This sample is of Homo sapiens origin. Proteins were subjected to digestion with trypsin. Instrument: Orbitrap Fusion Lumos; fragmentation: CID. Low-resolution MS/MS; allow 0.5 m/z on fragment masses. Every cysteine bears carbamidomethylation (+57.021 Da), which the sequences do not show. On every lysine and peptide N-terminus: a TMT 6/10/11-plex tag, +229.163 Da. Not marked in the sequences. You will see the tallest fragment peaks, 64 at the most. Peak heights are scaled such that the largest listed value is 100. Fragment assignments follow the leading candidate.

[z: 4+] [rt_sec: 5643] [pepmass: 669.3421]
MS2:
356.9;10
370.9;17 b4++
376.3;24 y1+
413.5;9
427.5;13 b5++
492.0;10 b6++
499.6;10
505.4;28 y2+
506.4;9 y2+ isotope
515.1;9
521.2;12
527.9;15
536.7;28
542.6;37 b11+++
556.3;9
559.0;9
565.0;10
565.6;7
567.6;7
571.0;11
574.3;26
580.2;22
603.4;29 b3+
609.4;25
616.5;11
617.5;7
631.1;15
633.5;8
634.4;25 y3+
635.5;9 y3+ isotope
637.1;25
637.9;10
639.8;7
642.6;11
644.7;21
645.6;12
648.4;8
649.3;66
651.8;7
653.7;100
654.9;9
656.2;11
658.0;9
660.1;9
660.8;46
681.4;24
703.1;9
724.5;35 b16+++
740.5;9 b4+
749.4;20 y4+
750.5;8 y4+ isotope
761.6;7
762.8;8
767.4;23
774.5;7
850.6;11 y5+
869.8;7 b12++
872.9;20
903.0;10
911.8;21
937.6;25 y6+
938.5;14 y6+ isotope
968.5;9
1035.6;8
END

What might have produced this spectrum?
LLM[+15.9949]HLEEM[+15.9949]QHTISTDEEK
How sure: almost certain